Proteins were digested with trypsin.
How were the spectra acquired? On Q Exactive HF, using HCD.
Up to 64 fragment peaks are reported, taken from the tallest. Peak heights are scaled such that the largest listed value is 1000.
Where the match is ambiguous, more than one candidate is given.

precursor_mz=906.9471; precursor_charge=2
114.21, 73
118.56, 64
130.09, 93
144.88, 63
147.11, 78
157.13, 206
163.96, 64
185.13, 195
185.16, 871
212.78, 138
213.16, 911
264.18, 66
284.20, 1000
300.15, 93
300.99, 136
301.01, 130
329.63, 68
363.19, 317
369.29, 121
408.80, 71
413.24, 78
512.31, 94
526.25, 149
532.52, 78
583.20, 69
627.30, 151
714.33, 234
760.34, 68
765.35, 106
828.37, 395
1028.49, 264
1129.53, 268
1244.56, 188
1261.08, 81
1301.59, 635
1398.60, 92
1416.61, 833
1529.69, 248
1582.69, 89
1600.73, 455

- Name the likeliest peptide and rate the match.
  VIALDGDTK(lac)NSTYSEK, 0.90

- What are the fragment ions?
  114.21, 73 ?
118.56, 64 ?
130.09, 93 y1-NH3
144.88, 63 ?
147.11, 78 y1
157.13, 206 internal-IA-CO
163.96, 64 ?
185.13, 195 internal-IA
185.16, 871 a2
212.78, 138 ?
213.16, 911 b2
264.18, 66 ?
284.20, 1000 b3
300.15, 93 internal-ALD
300.99, 136 ?
301.01, 130 ?
329.63, 68 ?
363.19, 317 y3
369.29, 121 ?
408.80, 71 ?
413.24, 78 internal-IALD
512.31, 94 b5
526.25, 149 y4
532.52, 78 ?
583.20, 69 ?
627.30, 151 y5
714.33, 234 y6
760.34, 68 ?
765.35, 106 y13^2+
828.37, 395 y7
1028.49, 264 y8
1129.53, 268 y9
1244.56, 188 y10
1261.08, 81 ?
1301.59, 635 y11
1398.60, 92 y12-H2O
1416.61, 833 y12
1529.69, 248 y13
1582.69, 89 ?
1600.73, 455 y14

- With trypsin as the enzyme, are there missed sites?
  None.

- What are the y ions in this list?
  y1, y3, y4, y5, y6, y7, y8, y9, y10, y11, y12, y13 and y14.